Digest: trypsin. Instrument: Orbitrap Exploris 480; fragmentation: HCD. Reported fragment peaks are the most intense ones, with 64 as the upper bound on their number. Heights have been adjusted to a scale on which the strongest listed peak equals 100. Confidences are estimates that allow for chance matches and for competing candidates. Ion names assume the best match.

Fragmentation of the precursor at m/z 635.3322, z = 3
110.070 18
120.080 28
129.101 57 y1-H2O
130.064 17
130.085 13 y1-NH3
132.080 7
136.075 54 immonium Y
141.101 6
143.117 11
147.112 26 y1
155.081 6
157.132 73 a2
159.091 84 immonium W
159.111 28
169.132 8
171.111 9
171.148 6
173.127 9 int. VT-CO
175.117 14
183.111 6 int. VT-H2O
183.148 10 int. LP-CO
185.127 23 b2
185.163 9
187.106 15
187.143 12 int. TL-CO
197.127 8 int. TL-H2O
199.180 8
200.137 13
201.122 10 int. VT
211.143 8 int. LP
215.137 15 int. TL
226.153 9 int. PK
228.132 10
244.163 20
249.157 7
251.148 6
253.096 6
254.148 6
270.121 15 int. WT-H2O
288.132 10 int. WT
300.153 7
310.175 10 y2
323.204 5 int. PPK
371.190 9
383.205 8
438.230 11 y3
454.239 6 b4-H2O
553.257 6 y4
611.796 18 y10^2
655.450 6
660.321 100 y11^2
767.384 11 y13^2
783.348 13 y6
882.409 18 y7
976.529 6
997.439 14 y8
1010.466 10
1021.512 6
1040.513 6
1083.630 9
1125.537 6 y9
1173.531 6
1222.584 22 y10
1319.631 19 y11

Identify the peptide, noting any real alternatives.
ALWTLPPKDVTEDQYK (99%)

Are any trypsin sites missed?
1, namely after K8.

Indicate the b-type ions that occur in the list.
b2.

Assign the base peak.
You are looking at y11^2 at m/z 660.321, which corresponds to the last 11 residues (PPKDVTEDQYK), charge 2+.

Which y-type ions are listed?
y1, y2, y3, y4, y6, y7, y8, y9, y10, y11 and y13.